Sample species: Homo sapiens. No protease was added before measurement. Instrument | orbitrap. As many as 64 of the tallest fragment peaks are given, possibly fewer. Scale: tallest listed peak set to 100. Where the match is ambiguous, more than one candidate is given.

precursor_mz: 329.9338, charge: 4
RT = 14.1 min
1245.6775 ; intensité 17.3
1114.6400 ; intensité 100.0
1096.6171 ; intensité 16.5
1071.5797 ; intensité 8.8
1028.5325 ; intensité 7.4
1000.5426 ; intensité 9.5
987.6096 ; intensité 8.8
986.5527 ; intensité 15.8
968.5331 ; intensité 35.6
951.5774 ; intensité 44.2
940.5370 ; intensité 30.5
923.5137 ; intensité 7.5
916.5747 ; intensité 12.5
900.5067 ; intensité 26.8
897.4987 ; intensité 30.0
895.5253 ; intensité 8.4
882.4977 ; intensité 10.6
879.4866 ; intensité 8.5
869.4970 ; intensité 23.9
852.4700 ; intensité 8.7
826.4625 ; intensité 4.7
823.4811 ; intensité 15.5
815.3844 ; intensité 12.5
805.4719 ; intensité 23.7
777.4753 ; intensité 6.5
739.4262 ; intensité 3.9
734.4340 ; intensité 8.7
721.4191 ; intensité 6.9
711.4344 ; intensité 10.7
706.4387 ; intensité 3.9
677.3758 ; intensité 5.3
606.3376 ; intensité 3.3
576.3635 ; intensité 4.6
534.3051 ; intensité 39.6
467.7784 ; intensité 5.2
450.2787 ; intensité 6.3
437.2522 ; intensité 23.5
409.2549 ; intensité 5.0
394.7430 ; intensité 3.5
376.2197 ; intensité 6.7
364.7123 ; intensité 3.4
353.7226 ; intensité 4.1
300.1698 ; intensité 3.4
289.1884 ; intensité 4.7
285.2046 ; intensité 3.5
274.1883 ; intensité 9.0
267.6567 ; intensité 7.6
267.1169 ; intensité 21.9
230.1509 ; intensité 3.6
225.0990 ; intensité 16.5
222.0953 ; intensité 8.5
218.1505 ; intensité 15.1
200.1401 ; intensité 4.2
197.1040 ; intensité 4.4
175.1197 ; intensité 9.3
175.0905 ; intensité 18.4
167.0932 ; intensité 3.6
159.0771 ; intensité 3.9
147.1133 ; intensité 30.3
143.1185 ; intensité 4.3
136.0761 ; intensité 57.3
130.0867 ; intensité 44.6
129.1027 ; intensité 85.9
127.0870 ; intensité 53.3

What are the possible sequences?
1. AMYKRKYSAAK - near certain, 98%

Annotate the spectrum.
129.1027 y1-18, 130.0867 y1-17, 136.0761 Y immonium, 147.1133 y1, 175.0905 a2, 200.1401 y2-18, 218.1505 y2, 289.1884 y3, 376.2197 y4, 467.7784 y8-17^2, 576.3635 internal YKRK, 805.4719 y7-18, 823.4811 y7, 951.5774 y8, 1000.5426 a8, 1028.5325 b8, 1114.6400 y9, 1245.6775 y10

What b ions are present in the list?
b8.

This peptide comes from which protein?
Large ribosomal subunit protein eL6 (RPL6, Q02878), residues 67 to 77.

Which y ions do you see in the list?
y1, y2, y3, y4, y7, y8, y9 and y10.